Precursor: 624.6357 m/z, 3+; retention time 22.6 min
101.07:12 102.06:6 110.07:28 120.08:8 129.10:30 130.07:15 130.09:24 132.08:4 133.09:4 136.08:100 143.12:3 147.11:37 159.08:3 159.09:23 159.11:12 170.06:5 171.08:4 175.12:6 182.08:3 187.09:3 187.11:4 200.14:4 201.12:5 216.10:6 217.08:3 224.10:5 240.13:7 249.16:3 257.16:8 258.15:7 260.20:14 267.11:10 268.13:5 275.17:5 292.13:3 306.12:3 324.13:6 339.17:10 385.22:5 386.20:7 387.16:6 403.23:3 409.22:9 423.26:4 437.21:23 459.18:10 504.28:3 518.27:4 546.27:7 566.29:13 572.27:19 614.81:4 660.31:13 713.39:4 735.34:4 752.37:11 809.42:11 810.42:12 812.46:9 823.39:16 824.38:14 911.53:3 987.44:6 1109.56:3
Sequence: [+57.0215]-ASENIYSNLAWYQQK - 0.70; or another sequence or form - 0.30
Measured neutral mass: 1870.885 Da
Peak identities:
y(1)	147.11
y(2)	275.17
y(3)	403.23
y(4)	566.29
y(5)	752.37
b(2)	216.10
b(4)	459.18
b(5)	572.27
b(6)	735.34
y(1)-H2O	129.10
y(1)-NH3	130.09
y(2)-H2O	257.16
y(2)-NH3	258.15
y(3)-H2O	385.22
y(3)-NH3	386.20
a(1)	101.07
int(SE)	217.08
int(YQ)	292.13
immonium E	102.06
immonium Y	136.08
immonium W	159.09

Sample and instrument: Proteins were digested with trypsin. MS instrument: Q Exactive HF | fragmentation: HCD.